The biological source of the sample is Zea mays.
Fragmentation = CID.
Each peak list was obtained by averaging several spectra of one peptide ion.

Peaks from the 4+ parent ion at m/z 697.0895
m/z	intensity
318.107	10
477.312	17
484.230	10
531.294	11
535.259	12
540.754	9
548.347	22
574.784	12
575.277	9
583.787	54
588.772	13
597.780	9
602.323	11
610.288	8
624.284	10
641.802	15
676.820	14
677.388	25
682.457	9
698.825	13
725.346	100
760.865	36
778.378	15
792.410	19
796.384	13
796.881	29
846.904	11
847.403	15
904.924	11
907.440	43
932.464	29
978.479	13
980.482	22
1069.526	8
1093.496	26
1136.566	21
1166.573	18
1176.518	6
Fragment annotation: b4 477.312 | y4 531.294 | y9^2+ 535.259 | b5 548.347 | y10-NH3^2+ 575.277 | y10^2+ 583.787 | b11-H2O^2+ 588.772 | b11^2+ 597.780 | b12-H2O^2+ 624.284 | y12^2+ 676.820 | b6 677.388 | y13^2+ 725.346 | y14^2+ 760.865 | b7 792.410 | y15^2+ 796.384 | y16^2+ 846.904 | y16^2+ isotope 847.403 | b8 907.440 | y8 932.464 | b9 978.479 | y9 1069.526 | b10 1093.496 | y10 1166.573
Matches:
1. HLLLAEDDADTAAPADPHGC(+57.02)LAWLGR, 99%
Molecular formula: C121H185N35O39S
Calculated monoisotopic mass: 2784.3290 Da
Bond coverage: 15 of 25
Organism: Zea mays